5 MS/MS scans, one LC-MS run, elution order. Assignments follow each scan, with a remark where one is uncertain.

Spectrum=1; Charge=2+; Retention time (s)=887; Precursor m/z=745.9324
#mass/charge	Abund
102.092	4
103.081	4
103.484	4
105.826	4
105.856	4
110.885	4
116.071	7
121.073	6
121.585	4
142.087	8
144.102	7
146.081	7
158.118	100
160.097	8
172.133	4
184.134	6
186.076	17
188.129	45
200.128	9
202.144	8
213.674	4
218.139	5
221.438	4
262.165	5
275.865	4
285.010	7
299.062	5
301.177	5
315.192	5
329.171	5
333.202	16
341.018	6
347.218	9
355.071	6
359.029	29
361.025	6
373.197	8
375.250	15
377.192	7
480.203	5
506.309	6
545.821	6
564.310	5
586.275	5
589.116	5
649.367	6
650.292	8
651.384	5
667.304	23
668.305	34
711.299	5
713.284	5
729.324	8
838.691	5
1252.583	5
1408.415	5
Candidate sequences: unknown

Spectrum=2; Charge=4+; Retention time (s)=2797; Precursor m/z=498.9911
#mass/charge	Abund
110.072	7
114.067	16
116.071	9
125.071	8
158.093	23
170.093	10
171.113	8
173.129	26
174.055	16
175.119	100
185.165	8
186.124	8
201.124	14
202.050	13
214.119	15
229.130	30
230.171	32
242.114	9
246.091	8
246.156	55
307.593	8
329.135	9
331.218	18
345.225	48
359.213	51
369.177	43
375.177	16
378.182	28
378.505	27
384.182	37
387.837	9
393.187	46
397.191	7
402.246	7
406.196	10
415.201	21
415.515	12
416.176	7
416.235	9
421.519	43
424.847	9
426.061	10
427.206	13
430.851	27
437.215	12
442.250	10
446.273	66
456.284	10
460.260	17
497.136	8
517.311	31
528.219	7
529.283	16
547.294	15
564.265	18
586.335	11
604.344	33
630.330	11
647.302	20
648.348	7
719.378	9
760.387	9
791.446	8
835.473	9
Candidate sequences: unknown

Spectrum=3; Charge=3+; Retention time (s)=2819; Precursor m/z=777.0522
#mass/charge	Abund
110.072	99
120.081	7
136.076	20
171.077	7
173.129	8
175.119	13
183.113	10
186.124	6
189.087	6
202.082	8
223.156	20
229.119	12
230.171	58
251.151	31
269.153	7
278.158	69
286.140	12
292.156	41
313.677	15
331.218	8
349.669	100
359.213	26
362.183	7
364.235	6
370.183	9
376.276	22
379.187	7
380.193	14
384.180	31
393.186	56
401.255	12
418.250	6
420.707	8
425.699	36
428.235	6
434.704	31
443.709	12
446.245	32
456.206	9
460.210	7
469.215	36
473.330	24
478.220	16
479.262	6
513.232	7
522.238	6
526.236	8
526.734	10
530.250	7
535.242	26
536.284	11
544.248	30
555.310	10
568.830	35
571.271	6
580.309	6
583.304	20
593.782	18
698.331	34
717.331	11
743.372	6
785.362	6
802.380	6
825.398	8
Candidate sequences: no reliable match

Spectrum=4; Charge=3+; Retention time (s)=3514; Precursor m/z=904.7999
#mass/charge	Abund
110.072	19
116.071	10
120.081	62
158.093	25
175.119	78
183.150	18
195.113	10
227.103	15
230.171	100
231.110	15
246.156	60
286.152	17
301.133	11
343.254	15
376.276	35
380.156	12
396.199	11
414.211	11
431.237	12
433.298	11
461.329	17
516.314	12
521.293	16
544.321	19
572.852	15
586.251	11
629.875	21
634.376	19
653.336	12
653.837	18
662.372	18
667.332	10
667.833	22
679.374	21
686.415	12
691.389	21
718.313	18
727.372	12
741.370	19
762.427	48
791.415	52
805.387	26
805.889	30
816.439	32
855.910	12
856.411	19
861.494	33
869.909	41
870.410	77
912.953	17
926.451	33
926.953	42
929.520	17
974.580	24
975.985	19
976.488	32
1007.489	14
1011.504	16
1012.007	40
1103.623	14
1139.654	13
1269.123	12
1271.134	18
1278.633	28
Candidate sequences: no peptide assigned

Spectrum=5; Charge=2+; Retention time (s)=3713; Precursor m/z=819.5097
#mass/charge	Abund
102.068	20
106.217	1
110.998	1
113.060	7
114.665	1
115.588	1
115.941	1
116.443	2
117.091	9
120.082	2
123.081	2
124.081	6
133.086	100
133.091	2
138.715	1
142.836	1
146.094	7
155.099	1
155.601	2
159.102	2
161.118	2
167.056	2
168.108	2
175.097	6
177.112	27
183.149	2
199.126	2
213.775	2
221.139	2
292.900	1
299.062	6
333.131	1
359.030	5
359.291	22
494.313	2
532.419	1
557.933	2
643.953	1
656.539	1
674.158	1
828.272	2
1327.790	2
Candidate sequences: unknown

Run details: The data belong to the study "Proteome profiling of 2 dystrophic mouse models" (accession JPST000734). Biological source: Mus musculus. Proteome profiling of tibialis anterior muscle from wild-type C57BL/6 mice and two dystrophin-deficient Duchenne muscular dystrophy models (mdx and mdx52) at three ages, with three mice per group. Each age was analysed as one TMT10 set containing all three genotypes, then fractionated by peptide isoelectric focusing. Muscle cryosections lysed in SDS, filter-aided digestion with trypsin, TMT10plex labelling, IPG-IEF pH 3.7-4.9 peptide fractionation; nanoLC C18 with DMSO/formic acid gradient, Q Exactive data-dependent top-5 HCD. Sample details: strain: C57BL/6 background; material: tibialis anterior muscle; health: mixed: healthy and Duchenne muscular dystrophy models; time: 16 weeks of age; multiplexed genotypes: wild type, mdx, mdx52 (3 mice each); fraction: IEF fraction 45. Proteins were proteolysed with trypsin. Spectra were acquired by HCD fragmentation; the instrument was Q Exactive.